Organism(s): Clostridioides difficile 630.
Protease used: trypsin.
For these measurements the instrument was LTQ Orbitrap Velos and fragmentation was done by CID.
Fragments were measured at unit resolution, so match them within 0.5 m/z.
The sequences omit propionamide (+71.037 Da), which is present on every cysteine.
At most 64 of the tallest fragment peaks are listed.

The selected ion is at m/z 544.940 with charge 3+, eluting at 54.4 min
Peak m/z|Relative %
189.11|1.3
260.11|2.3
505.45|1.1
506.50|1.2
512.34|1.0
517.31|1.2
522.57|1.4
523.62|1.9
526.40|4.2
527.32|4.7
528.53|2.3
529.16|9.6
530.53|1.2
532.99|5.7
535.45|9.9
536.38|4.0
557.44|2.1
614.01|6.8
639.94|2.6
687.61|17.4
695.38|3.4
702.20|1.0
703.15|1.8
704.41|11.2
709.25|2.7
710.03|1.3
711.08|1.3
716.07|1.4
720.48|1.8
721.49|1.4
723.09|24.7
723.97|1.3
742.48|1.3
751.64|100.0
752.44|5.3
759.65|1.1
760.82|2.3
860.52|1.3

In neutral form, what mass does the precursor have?
A neutral mass of 1631.798 Da follows from (m/z − 1.00728) × 3.

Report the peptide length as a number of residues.
It has 14 residues.

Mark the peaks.
557.44 y5, 614.01 y10++, 723.09 y12++, 751.64 y13++, 687.61 y11++ or b12++

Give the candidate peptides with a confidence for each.
MGAFSQYKYPEALK [99%]